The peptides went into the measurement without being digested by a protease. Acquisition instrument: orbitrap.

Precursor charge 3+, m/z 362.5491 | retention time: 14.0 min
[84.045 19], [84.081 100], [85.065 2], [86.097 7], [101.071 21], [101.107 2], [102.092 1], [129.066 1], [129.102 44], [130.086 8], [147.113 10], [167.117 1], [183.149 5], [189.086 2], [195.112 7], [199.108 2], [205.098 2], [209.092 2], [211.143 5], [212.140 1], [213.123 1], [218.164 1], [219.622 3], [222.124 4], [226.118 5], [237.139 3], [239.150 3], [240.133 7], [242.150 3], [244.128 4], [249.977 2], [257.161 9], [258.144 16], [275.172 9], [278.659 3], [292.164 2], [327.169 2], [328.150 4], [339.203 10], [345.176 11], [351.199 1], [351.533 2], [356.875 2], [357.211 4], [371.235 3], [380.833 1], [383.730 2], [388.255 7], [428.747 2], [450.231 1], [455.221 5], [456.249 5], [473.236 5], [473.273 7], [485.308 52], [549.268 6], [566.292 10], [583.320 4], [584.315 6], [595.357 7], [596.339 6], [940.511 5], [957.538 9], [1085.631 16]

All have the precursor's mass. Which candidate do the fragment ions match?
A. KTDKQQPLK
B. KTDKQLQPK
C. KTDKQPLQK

KTDKQPLQK, labeled C. Series b and y, matched ions: 8 for A, 8 for B and 10 for C.

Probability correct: 99%
Annotation:
84.05,imm. Q-17
84.08,imm. K-17
86.10,imm. L/I
101.07,imm. Q
101.11,a1
129.10,y1-18
130.09,y1-17
147.11,y1
212.14,b2-18
213.12,b2-17
237.14,b4^2
257.16,y2-18
258.14,y2-17
275.17,y2
292.16,b5-18^2
327.17,b3-18
328.15,b3-17
339.20,internal QPL
345.18,b3
356.88,precursor-17^3
371.24,y6^2
388.26,y3
428.75,y7^2
456.25,b4-17
473.24,internal TDKQ
473.27,b4
485.31,y4
583.32,b5-18
596.34,y5-17
940.51,y8-17
957.54,y8
1085.63,precursor